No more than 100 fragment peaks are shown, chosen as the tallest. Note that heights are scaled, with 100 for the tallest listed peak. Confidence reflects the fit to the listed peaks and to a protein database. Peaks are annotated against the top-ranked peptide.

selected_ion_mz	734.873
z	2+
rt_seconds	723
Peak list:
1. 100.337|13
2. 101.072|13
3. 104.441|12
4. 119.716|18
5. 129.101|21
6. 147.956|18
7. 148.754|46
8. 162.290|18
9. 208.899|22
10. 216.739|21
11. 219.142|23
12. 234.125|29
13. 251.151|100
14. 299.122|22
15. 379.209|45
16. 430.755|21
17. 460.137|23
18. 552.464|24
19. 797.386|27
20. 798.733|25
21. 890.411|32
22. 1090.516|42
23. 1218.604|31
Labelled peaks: y7 at 890.411 | y9 at 1090.516 | y10 at 1218.604 | b2 at 251.151 | b3 at 379.209 | y1-H2O at 129.101 | Imm-Q at 101.072
First choice: LHQSLTEEQQQK - probable
Modified residues: none
Molecular formula: C61H101N19O23
Monoisotopic mass: 1467.7318 Da
Intensity explained: 44%
Backbone bonds with an ion: 3 of 11
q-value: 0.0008
Source protein: DUF3549 domain-containing protein (VC_0886, Q9KTL6)
Position in protein: 101-112

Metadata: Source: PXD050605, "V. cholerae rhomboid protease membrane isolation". This sample is of Vibrio cholerae O1 biovar El Tor str. N16961 origin. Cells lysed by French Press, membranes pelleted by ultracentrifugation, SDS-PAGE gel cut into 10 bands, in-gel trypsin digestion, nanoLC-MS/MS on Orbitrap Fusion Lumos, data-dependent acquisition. Digest: trypsin. MS instrument: Orbitrap Fusion Lumos.